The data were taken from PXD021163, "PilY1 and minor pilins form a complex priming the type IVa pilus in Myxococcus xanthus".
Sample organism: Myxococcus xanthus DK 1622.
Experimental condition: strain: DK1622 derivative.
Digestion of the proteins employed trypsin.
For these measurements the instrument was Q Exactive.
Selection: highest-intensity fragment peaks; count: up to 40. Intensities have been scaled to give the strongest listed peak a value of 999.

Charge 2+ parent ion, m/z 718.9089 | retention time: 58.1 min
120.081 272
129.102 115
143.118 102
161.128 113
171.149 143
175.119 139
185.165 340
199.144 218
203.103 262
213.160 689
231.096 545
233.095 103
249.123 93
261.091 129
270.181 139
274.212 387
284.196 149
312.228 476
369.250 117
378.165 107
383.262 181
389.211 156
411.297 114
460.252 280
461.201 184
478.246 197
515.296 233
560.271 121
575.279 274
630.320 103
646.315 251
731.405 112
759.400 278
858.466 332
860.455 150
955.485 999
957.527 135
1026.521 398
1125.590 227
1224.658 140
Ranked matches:
  IVVVAPIDDTPAAR (confident, 99%)
Molecular formula: C64H109N17O20 | Precursor mass error: -0.2 ppm | Intensity explained: 49% | Species: Myxococcus xanthus | Neutral mass: 1435.803 Da
Assignments: 175.119 = y1; 515.296 = y5; 630.320 = y6; 955.485 = y9; 478.246 = y9++; 1026.521 = y10; 1125.590 = y11; 1224.658 = y12; 213.160 = b2; 312.228 = b3; 411.297 = b4; 185.165 = a2; 171.149 = VV-CO internal; 199.144 = VV internal; 270.181 = VVA internal; 369.250 = VVVA internal